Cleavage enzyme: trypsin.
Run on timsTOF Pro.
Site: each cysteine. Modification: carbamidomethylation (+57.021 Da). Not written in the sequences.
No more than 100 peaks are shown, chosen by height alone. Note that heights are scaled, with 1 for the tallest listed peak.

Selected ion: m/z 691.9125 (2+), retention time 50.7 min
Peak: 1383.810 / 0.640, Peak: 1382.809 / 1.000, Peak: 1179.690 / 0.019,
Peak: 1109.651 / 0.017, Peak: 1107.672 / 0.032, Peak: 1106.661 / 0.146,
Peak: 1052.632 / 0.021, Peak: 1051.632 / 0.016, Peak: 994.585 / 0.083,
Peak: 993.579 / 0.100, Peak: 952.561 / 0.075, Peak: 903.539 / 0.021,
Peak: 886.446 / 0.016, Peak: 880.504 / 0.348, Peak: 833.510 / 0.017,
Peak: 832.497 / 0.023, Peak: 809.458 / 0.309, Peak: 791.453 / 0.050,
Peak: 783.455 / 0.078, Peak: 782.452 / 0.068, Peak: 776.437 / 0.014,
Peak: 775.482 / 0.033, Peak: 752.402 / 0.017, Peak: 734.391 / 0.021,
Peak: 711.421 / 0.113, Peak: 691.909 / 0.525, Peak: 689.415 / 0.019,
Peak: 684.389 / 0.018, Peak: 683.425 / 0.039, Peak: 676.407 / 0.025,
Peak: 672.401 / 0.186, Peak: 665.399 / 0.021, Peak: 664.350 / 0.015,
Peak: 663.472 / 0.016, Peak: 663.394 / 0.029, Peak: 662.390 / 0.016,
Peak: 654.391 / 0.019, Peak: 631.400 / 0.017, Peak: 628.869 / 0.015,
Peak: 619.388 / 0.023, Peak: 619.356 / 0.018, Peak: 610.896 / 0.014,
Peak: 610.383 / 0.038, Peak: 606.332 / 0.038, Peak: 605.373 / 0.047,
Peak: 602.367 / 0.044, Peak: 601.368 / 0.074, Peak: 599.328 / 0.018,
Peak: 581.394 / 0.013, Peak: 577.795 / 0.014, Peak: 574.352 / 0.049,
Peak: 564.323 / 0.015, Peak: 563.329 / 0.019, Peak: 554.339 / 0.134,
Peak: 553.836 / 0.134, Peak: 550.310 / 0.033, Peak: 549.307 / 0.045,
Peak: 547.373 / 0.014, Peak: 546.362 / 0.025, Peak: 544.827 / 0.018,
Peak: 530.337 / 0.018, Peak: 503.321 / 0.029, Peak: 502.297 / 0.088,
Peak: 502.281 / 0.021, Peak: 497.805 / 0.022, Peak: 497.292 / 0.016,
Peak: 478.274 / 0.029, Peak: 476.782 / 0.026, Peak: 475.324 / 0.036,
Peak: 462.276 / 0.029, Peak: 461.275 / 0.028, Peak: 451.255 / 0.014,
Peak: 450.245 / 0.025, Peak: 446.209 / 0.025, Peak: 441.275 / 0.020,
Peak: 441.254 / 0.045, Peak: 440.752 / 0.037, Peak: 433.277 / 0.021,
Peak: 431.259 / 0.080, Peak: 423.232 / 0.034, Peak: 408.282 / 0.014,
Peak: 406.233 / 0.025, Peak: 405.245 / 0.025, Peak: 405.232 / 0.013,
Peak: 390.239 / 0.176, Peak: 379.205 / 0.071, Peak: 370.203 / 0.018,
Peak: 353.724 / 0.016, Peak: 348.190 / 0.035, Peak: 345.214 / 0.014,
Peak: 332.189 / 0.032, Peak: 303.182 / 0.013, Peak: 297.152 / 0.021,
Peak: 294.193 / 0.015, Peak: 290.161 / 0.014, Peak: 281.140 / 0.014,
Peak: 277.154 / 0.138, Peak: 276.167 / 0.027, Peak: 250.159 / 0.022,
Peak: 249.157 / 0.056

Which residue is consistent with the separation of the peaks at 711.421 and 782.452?
A difference of 71.031 is observed; it matches alanine (A), residue mass 71.037.

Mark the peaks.
249.157 (a2), 250.159 (a2 13C), 277.154 (b2), 332.189 (y4), 379.205 (AHAV internal), 390.239 (b3), 405.232 (y9^2+), 431.259 (y5), 440.752 (y10^2+), 475.324 (a4), 476.782 (b9^2+), 497.292 (y11^2+), 502.297 (y6), 503.321 (b4), 546.362 (a5), 553.836 (y12^2+), 554.339 (y12^2+ 13C), 574.352 (b5), 601.368 (y7), 602.367 (y7 13C), 610.383 (y13^2+), 672.401 (y8), 683.425 (a6), 691.909 (parent^2+), 711.421 (b6), 782.452 (b7), 809.458 (y9), 880.504 (y10), 952.561 (b9), 993.579 (y11), 994.585 (y11 13C), 1051.632 (b10), 1052.632 (b10 13C), 1106.661 (y12), 1107.672 (y12 13C), 1179.690 (b12), 1382.809 (parent), 1383.810 (parent 13C)

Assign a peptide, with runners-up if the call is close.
{"YILLAHAVAVGAGK": 0.99}

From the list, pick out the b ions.
b2, b3, b4, b5, b6, b7, b9, b10 and b12.

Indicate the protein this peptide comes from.
Cadherin-1 (GSONMT00025412001, A0A060XEE9, Oncorhynchus mykiss), residues 233 to 246; it is shared, with other genes numbering 2.